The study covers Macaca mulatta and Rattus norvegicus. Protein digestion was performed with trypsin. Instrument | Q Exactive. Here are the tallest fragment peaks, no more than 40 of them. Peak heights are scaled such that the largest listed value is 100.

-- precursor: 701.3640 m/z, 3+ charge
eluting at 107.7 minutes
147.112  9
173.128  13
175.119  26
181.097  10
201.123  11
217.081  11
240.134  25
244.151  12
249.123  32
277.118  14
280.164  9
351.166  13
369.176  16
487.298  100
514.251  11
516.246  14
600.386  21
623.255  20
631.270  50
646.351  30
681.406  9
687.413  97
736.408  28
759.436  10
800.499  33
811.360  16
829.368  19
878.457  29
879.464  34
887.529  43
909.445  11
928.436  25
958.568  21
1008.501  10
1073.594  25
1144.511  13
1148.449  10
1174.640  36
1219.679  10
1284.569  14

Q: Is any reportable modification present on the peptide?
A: Yes; cyclisation to pyroglutamate on the N-terminus.

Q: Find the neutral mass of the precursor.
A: From (m/z − 1.00728) × 3 we get 2101.070 Da.

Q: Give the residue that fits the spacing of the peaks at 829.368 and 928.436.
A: The spacing comes out at 99.068. That corresponds to valine (V), residue mass 99.068.

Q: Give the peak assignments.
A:
internal TV-CO: 173.128
y1: 175.119
internal TV: 201.123
internal TD: 217.081
b2: 240.134
y4^2: 244.151
internal EF-CO: 249.123
internal EF: 277.118
b3-H2O: 351.166
b3: 369.176
y4: 487.298
internal PTVTD: 514.251
b4: 516.246
y5: 600.386
b5: 631.270
y6: 687.413
y14^2: 736.408
y7: 800.499
b7-H2O: 811.360
b7: 829.368
y8: 887.529
b8: 928.436
y9: 958.568
y10: 1073.594
b10: 1144.511
y11: 1174.640
b12-H2O: 1284.569

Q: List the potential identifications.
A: (-17.03)-QKEFDPTVTDASLSLPSKR
ID confidence: 99%
Alternatives: -